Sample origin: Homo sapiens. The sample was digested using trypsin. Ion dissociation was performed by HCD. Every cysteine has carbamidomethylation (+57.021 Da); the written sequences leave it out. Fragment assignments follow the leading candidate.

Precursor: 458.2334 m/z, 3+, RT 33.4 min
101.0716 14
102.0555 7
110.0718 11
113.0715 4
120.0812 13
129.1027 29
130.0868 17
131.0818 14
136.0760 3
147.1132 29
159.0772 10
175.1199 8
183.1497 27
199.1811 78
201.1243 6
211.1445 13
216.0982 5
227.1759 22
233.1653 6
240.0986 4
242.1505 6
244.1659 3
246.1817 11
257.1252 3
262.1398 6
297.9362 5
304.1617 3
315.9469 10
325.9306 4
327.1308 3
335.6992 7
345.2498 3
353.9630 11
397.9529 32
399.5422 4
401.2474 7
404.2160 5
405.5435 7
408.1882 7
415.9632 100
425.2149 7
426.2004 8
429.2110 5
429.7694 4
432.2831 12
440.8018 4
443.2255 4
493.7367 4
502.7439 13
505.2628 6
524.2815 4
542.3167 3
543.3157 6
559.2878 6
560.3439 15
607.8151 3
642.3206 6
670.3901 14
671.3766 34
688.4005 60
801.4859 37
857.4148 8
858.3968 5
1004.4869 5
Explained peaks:
147.11 → y1 +K
262.14 → y2 +D
404.22 → y4 +AA
505.26 → y5 +T
642.32 → y6 +H
857.41 → y8 +SQ
429.21 → y8 2+
1004.49 → y9 +F
502.74 → y9 2+
559.29 → y10 2+ +L
607.82 → y11 2+ +P
405.54 → y11 3+
159.08 → b2 +AS
129.10 → y1-H2O
130.09 → y1-NH3
493.74 → y9-H2O 2+
131.08 → a2
101.07 → imm. Q
110.07 → imm. H
120.08 → imm. F
Call: ASPLFSQHTAADK (almost certain)
PTMs: none; Error: +0.1 ppm; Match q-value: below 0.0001; Protein match: Pre-rRNA-processing protein TSR1 homolog (TSR1, Q2NL82); Residues: 625-637; Protein's organism: Homo sapiens; Order not shown by the fragments: A1-S2, S6-Q7
Likely also present: ILQQSVVK/2 at m/z 457.79, with b2 227.18, y2 246.18, y3 345.25, y4 432.28, y5 560.34, y6 688.40, y7 801.49